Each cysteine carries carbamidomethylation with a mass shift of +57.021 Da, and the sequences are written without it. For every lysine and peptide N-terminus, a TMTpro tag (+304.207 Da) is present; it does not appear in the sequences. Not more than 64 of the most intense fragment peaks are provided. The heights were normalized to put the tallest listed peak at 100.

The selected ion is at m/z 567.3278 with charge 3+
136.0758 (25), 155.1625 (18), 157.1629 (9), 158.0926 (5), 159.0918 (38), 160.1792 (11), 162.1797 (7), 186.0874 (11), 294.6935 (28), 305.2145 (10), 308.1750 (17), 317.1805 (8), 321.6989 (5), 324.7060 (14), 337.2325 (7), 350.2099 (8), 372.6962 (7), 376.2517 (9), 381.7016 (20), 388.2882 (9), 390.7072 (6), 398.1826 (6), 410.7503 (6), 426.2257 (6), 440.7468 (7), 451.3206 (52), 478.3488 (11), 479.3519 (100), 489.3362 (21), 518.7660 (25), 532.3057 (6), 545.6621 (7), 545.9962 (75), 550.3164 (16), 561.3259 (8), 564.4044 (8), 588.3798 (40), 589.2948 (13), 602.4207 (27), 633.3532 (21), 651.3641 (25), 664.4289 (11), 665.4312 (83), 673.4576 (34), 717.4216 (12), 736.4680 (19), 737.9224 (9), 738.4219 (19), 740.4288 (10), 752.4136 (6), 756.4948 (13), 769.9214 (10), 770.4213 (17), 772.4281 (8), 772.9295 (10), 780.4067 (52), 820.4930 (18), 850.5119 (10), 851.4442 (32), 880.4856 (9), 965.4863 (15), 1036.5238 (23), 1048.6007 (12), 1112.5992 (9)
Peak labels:
mz,ion
545.9962,precursor-CH4SO^3
451.3206,y(1)
588.3798,y(2)
673.4576,b(4)
294.6935,y(2)^2
602.4207,b(3)
136.0758,immonium Y
489.3362,b(2)
820.4930,b(5)
756.4948,b(5)-CH4SO
717.4216,y(3)
1048.6007,b(7)-CH4SO
305.2145,tag ion
1112.5992,b(7)
376.2517,b(1)
880.4856,y(4)
561.3259,precursor-H2O^3
350.2099,y(3)-H2O^2
440.7468,y(4)^2
ID: ALIAM(+15.99)YEHK
Probability: 99%
Competing matches: none close
Calculated mass: 1698.9624 Da | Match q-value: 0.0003 | Protein match: Glucose-6-phosphate isomerase (Gpi, P06745) | Location: 489-497 | Organism: Mus musculus | Cleavage: one end was not made by the enzyme

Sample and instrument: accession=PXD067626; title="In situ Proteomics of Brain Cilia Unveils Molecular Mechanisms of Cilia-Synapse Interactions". Sample source (organism): Mus musculus. Recorded for this sample: extract: streptavidin-enriched biotinylated proteins; fraction: fraction 7. Proteins were cut into peptides with trypsin. Fragment ions were generated by HCD.